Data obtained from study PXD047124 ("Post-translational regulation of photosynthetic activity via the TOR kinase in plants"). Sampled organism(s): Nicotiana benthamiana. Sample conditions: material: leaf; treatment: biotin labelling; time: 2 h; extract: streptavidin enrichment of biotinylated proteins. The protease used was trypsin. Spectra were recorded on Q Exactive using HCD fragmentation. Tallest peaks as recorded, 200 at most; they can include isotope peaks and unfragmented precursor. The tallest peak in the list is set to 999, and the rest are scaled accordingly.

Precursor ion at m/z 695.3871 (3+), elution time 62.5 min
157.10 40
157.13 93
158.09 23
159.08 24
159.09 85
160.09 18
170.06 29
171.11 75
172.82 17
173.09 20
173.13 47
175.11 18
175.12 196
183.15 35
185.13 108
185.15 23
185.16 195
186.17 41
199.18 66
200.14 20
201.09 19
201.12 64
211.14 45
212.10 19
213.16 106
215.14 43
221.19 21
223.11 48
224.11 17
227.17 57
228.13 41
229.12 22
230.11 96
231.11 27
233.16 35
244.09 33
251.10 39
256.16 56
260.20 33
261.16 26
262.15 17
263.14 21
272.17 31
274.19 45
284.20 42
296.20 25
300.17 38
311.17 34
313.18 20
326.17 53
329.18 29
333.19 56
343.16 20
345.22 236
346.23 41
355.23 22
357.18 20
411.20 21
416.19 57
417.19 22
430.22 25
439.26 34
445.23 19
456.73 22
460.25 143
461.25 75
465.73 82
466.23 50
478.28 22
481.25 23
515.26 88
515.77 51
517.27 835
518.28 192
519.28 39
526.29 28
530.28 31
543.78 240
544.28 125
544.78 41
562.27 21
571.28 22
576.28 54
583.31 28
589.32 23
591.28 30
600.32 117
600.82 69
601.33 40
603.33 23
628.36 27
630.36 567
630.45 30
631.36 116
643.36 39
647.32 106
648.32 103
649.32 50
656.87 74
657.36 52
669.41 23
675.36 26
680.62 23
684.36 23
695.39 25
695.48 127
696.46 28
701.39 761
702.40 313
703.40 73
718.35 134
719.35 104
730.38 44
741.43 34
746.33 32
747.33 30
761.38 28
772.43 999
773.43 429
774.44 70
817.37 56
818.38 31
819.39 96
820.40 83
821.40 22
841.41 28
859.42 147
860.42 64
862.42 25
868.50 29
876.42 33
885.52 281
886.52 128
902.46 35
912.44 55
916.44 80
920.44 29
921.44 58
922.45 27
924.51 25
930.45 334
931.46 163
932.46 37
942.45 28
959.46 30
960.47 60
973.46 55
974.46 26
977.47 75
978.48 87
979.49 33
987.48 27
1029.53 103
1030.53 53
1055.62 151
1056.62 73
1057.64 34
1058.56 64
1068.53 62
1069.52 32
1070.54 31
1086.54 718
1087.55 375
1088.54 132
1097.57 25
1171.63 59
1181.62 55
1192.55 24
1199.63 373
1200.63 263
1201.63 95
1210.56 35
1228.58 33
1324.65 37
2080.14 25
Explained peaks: 175.12 [y1], 274.19 [y2], 345.22 [y3], 460.25 [y4], 517.27 [y5], 630.36 [y6], 701.39 [y7], 772.43 [y8], 885.52 [y9], 1055.62 [y11], 211.14 [b2], 439.26 [b4], 526.29 [b5], 583.31 [b6], 730.38 [b7], 859.42 [b8], 930.45 [b9], 1029.53 [b10], 1086.54 [b11], 1199.63 [b12], 158.09 [y1-NH3], 684.36 [y7-NH3], 868.50 [y9-NH3], 841.41 [b8-H2O], 912.44 [b9-H2O], 1068.53 [b11-H2O], 1181.62 [b12-H2O], 183.15 [a2], 902.46 [a9], 1058.56 [a11], 1171.63 [a12], 695.39 [p+++], 157.10 [internal VG], 157.13 [internal IA-CO], 171.11 [internal AV], 173.09 [internal EA-CO], 185.13 [internal IA], 199.18 [internal LI-CO], 201.09 [internal EA], 201.12 [internal LD-CO], 227.17 [internal LI], 228.13 [internal AVG], 229.12 [internal LD], 244.09 [internal GDA], 256.16 [internal IAA], 284.20 [internal GLI], 313.18 [internal AAIG], 326.17 [internal PLD], 343.16 [internal GDAV], 355.23 [internal GLIA], 357.18 [internal EAVG], 346.23 [y3 isotope], 461.25 [y4 isotope], 518.28 [y5 isotope], 519.28 [y5 2nd isotope], 631.36 [y6 isotope], 702.40 [y7 isotope], 703.40 [y7 2nd isotope], 773.43 [y8 isotope], 774.44 [y8 2nd isotope], 860.42 [b8 isotope], 886.52 [y9 isotope], 931.46 [b9 isotope], 932.46 [b9 2nd isotope], 1030.53 [b10 isotope], 1056.62 [y11 isotope], 1087.55 [b11 isotope], 1088.54 [b11 2nd isotope], 1200.63 [b12 isotope], 1201.63 [b12 2nd isotope]
Candidate: LPLDSGFEAVGLIAAIGDAVR
Assignment confidence: 0.65
Competing matches: LPLDSGFEAVGIIAAIGDAVR (0.30)
Neutral mass: 2083.139 Da